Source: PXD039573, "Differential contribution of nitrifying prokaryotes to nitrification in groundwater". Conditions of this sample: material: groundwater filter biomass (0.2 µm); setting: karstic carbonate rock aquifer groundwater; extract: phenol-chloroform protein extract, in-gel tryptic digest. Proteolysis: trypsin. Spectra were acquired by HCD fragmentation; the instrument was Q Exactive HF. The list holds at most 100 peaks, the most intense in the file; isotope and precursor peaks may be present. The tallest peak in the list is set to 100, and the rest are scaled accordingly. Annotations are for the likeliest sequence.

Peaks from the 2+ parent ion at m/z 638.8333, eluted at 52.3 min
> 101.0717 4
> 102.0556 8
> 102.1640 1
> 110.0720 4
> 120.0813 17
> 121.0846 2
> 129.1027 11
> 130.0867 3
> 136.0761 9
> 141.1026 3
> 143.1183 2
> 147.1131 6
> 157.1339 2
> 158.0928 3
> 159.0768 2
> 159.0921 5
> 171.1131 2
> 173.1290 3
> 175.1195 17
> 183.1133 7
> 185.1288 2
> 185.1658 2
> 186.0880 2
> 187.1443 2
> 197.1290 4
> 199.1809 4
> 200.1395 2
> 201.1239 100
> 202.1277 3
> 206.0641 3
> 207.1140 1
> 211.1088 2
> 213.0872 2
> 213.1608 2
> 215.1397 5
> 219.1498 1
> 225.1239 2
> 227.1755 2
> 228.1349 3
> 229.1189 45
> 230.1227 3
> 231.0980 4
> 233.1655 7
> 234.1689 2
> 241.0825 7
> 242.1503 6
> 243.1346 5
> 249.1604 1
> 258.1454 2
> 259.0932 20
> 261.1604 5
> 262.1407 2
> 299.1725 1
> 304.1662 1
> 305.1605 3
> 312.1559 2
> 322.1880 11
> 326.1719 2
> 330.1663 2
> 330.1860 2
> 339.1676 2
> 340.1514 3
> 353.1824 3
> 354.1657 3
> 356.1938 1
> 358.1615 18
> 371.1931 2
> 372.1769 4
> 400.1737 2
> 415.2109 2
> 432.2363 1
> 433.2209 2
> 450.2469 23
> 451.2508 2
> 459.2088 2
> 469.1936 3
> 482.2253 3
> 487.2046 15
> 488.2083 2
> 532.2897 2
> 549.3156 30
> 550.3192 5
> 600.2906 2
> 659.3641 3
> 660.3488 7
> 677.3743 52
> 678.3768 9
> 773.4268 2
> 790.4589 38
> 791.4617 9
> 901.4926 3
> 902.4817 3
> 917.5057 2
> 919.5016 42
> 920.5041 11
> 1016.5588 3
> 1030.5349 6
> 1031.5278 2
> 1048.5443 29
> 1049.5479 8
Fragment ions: 101.0717 is imm Q | 102.0556 is imm E | 120.0813 is imm F | 121.0846 is imm F iso1 | 158.0928 is y1-NH3 | 175.1195 is y1 | 200.1395 is QV-CO internal | 201.1239 is a2 | 202.1277 is a2 iso1 | 211.1088 is b2-H2O | 215.1397 is LE-CO internal | 225.1239 is LE-H2O internal | 228.1349 is QV internal | 229.1189 is b2 | 230.1227 is b2 iso1 | 231.0980 is EE-CO internal | 241.0825 is EE-H2O internal | 242.1503 is IQ internal | 243.1346 is LE internal | 259.0932 is EE internal | 305.1605 is y2-NH3 | 322.1880 is y2 | 330.1663 is a3 | 340.1514 is b3-H2O | 353.1824 is EIQ-H2O internal | 354.1657 is LEE-H2O internal | 356.1938 is QVQ internal | 358.1615 is b3 | 371.1931 is EIQ internal | 372.1769 is LEE internal | 432.2363 is y3-H2O | 433.2209 is y3-NH3 | 450.2469 is y3 | 451.2508 is y3 iso1 | 459.2088 is a4 | 469.1936 is b4-H2O | 487.2046 is b4 | 488.2083 is b4 iso1 | 532.2897 is y4-NH3 | 549.3156 is y4 | 550.3192 is y4 iso1 | 600.2906 is b5 | 660.3488 is y5-NH3 | 677.3743 is y5 | 678.3768 is y5 iso1 | 773.4268 is y6-NH3 | 790.4589 is y6 | 791.4617 is y6 iso1 | 901.4926 is y7-H2O | 902.4817 is y7-NH3 | 919.5016 is y7 | 920.5041 is y7 iso1 | 1030.5349 is y8-H2O | 1048.5443 is y8 | 1049.5479 is y8 iso1
Peptide call: DLEEIQVQFR - confident
Mods: none
Molecular formula: C56H89N15O19
Matched intensity: 82%
Bond coverage: 8 of 9
Observed mass: 1275.652 Da